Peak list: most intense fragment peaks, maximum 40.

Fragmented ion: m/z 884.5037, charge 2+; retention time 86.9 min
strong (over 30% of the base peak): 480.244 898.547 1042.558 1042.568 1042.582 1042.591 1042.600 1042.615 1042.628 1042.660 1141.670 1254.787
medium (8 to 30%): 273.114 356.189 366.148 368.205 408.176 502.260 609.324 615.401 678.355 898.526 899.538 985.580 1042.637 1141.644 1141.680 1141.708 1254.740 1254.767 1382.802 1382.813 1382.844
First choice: SAGGIGALVGSPADLTLIR
Match probability: 90%
Close rivals: -
Modifications: none | Calculated monoisotopic mass: 1766.9890 Da | Organism: Chlamydomonas reinhardtii | Precursor neutral mass: 1766.993 Da | Residues the ladder does not order: S1-G4, G6-A7, P12-R19
Annotation:
273.114	b4
609.324	b8-H2O
898.526	y8
985.580	y9
1042.591	y10
1141.670	y11
1254.740	y12
1382.802	y14

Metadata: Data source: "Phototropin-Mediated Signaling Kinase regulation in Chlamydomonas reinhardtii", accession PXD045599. The biological source of the sample is Chlamydomonas reinhardtii. Enzyme used for proteolysis: trypsin. Data acquired on TripleTOF 5600.